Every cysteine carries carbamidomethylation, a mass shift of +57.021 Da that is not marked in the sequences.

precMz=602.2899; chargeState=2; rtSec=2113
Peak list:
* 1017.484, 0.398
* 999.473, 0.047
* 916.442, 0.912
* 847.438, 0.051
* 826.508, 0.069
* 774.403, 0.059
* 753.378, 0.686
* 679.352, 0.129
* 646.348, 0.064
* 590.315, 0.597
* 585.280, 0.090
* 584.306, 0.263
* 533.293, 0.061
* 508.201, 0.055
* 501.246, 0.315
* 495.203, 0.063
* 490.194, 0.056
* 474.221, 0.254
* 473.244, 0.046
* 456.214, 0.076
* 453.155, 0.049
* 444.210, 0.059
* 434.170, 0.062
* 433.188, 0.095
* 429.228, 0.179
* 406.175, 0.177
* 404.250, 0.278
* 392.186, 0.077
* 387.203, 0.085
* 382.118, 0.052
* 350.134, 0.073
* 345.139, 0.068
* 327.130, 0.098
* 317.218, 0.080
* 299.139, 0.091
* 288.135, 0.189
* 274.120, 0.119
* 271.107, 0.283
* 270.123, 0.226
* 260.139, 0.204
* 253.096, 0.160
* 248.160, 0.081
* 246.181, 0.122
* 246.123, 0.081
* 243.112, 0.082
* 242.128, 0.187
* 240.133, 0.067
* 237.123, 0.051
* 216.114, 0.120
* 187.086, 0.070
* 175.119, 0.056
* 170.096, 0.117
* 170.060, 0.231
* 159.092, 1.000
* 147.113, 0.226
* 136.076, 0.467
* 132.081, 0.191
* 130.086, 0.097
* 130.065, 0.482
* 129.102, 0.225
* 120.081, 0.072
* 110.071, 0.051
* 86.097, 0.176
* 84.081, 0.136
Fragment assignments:
147.113	y1 +K
246.181	y2 +V
317.218	y3 +A
404.250	y4 +S
533.293	y5 +E
590.315	y6 +G
753.378	y7 +Y
916.442	y8 +Y
1017.484	y9 +T
288.135	b2 +WT
129.102	y1-18
130.086	y1-17
999.473	y9-18
270.123	b2-18
433.188	b3-18
260.139	a2
345.139	GESA internal
350.134	YGE internal
84.081	immonium K-17
136.076	immonium Y
159.092	immonium W
Best match: WTYYGESAVK 99%
Elemental formula: C57H78N12O17; Mass error: +3.7 ppm; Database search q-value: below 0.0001; Precursor neutral mass: 1202.565 Da

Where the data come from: Source organism: Sordaria macrospora. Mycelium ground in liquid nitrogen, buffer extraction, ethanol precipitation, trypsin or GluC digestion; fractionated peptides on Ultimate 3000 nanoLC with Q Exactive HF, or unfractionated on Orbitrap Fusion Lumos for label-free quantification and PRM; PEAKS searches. The sample: strain: R19027 (wild type); genotype: wild type; genome: PRJNA391581; material: mycelium; time: 7 days; medium: BMM liquid medium; method: trypsin digestion, pH 8. The digesting enzyme was trypsin.